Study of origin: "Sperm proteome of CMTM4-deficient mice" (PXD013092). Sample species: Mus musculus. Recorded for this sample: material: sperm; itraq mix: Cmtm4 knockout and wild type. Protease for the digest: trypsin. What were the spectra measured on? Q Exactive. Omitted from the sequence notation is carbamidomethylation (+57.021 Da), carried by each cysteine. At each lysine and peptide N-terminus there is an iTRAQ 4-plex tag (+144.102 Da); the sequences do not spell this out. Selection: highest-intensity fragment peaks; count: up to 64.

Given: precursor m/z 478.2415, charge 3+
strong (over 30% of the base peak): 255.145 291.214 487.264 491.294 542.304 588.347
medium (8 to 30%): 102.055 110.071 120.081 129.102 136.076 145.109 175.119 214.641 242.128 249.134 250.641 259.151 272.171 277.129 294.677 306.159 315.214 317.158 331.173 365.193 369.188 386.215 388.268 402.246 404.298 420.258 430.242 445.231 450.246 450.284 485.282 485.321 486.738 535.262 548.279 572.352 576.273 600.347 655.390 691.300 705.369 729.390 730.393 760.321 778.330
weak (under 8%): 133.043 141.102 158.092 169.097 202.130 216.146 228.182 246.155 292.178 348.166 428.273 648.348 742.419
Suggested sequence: NWMN(deam)SLGVNPR
Confidence in the match: 0.99
Close rivals: none
Modified residues: deamidation on N4; Formula: C59[13C]3H97N18[15N]O18S; Monoisotopic mass: 1431.7051 Da; Error: -1.7 ppm; Intensity explained: 34%; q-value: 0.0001; Order not fixed by the main ion series: none
Assigned peaks: 145.11: intact tag; 158.09: y1-NH3; 175.12: y1; 255.15: y2-NH3; 259.15: b1; 272.17: y2; 369.19: y3-NH3; 386.22: y3; 445.23: b2; 485.28: y4; 542.30: y5; 548.28: a3; 576.27: b3; 655.39: y6; 691.30: b4; 742.42: y7; 760.32: b5-H2O; 778.33: b5